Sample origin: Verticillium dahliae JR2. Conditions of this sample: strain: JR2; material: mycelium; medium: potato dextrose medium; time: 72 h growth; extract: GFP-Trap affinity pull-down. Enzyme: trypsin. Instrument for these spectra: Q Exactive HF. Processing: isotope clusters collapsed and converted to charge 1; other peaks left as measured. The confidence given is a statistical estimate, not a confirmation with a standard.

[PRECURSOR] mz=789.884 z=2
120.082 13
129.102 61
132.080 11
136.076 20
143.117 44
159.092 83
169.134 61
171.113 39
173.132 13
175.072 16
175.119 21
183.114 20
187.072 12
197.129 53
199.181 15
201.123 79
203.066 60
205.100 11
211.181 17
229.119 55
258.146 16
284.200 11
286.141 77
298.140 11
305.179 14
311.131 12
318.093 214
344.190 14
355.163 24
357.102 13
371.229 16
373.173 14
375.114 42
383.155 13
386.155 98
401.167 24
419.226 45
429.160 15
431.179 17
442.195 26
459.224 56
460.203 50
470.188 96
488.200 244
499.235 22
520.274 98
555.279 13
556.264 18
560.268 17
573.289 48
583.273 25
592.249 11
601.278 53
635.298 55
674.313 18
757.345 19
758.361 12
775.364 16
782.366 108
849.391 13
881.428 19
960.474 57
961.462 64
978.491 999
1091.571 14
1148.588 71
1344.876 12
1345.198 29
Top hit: SDDLGIPVFDTNTGK - secure
Formula: C68H107N17O26
Theoretical neutral mass: 1577.7573 Da
Neutral mass: 1577.753 Da
Specificity: one end was not made by the enzyme
Peak labels: 120.082 = F immonium, 129.102 = y1-H2O, 143.117 = int. LG-CO, 169.134 = int. PV-CO, 171.113 = int. LG, 175.072 = a2, 197.129 = int. PV, 201.123 = int. DL-CO, 203.066 = b2, 229.119 = int. DL, 286.141 = int. DLG, 305.179 = y3, 318.093 = b3, 401.167 = int. DDLG, 419.226 = y4, 431.179 = b4, 459.224 = int. PVFD, 460.203 = a5, 470.188 = b5-H2O, 488.200 = b5, 520.274 = y5, 560.268 = int. PVFDT, 573.289 = a6, 583.273 = b6-H2O, 601.278 = b6, 635.298 = y6, 674.313 = int. PVFDTN, 782.366 = y7, 881.428 = y8, 960.474 = y9-H2O, 961.462 = y9-NH3, 978.491 = y9, 1091.571 = y10, 1148.588 = y11